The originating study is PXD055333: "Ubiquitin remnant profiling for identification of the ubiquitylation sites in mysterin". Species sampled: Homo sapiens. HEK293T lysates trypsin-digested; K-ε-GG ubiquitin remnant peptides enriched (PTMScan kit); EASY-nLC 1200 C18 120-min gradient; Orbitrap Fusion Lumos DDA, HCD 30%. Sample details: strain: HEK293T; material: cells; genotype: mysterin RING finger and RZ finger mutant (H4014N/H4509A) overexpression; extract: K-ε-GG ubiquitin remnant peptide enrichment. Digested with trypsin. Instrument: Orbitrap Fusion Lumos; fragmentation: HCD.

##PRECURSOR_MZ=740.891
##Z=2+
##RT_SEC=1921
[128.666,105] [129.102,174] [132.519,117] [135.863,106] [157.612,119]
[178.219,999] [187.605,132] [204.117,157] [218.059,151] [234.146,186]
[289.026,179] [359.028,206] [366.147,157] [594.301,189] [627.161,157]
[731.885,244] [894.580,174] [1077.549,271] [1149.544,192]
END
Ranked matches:
#1 KFQSEK[GG]AAGSVSK: 0.55
Precursor neutral mass: 1479.767 Da
What each peak is:
234.146: y2
1077.549: y10
129.102: y1-H2O
594.301: y11-H2O++
731.885: prec-H2O++